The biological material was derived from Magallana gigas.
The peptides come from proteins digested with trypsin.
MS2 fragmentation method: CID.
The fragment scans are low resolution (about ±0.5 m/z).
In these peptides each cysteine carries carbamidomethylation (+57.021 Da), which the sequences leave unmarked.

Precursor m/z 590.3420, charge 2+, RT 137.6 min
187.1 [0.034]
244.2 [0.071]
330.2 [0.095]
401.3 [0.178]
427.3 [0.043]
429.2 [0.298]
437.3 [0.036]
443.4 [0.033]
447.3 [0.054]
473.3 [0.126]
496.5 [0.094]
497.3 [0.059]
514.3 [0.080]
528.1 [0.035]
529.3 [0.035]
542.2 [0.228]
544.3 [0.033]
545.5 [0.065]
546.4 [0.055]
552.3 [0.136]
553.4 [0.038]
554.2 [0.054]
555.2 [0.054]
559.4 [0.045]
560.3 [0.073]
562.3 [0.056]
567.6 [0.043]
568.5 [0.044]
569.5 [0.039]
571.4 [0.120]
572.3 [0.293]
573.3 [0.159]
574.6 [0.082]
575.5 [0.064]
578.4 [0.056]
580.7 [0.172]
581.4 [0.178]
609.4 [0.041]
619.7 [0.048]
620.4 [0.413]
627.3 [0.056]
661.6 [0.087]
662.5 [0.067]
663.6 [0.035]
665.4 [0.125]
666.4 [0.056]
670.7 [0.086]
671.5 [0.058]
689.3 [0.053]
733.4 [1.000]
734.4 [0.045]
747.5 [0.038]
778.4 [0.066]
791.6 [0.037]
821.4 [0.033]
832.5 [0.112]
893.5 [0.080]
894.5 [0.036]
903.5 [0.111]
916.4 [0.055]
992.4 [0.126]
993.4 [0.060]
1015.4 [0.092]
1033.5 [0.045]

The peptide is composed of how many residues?
10 residues long.

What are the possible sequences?
EFAVLFNLVK
Estimated probability: 0.99
Other candidates: none

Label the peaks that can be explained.
330.2: b3-H2O; 429.2: b4-H2O; 447.3: b4; 473.3: y4; 560.3: b5; 581.4: precursor-H2O++; 620.4: y5; 689.3: b6-H2O; 733.4: y6; 734.4: y6 13C; 821.4: b7; 832.5: y7; 903.5: y8; 916.4: b8-H2O; 1033.5: b9

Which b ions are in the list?
b4, b5, b7 and b9.

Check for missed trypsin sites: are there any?
None.

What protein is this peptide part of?
Origin recognition complex subunit 1 (CGI_10020354, K1Q150), residues 350 to 359; it is shared, with other genes numbering 2.